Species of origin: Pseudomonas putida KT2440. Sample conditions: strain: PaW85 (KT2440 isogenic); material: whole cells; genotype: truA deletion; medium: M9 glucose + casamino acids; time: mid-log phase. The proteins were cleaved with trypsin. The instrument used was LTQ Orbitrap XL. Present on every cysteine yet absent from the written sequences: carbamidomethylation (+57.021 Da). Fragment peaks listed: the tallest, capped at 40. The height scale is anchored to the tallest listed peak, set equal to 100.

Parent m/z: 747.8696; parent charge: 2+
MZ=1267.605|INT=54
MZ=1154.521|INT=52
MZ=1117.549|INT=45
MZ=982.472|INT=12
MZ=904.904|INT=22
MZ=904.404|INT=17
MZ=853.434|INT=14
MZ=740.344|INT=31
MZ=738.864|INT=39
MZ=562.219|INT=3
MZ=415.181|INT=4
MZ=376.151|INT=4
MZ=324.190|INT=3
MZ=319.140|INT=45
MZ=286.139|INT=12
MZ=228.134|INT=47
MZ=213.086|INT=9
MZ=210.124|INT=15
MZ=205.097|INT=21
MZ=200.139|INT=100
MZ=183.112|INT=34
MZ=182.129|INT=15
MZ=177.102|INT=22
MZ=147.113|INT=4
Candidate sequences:
1) QVIGDEISDDYIK | very high, 99%
Theoretical neutral mass: 1493.7250 Da
Precursor error: -0.2 ppm
Explained intensity: 62%
Bond coverage: 6 of 12
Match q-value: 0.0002
Organism: Pseudomonas putida
Precursor neutral mass: 1493.725 Da
Order not fixed by the main ion series: Q1-V2, G4-D5, S8-I12
Fragment matches: 147.113 y1, 200.139 a2, 210.124 b2-18, 228.134 b2, 286.139 int(IGD), 324.190 b3-17, 415.181 int(IGDE), 738.864 parent-18^2+, 740.344 y6, 853.434 y7, 982.472 y8, 1154.521 y10, 1267.605 y11